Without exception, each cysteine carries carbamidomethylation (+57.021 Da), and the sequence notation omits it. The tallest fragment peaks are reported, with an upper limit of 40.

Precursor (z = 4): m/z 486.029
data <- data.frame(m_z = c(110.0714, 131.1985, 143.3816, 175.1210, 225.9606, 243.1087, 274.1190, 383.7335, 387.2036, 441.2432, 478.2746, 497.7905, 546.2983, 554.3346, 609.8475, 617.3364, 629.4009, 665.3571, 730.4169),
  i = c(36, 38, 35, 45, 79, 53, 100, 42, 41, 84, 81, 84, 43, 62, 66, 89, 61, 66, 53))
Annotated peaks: 110.0714 Imm-H, 175.1210 y(1), 383.7335 y(6)^2, 441.2432 y(7)^2, 478.2746 b(4), 497.7905 y(8)^2, 554.3346 y(9)^2, 609.8475 y(10)-17^2, 629.4009 y(5)
Peptide candidates:
1) QHIVVEQLLDHLDLIR (90%)
Mods: none | Formula: C87H145N25O25 | Theoretical neutral mass: 1940.0843 Da | Precursor neutral mass: 1940.087 Da | Order not shown by the fragments: Q1-V4, V5-Q7, L12-I15

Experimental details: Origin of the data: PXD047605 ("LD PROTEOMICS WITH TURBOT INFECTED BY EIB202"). The biological material was derived from Scophthalmus maximus. The protease here was trypsin. Run on Q Exactive HF, fragmented with HCD.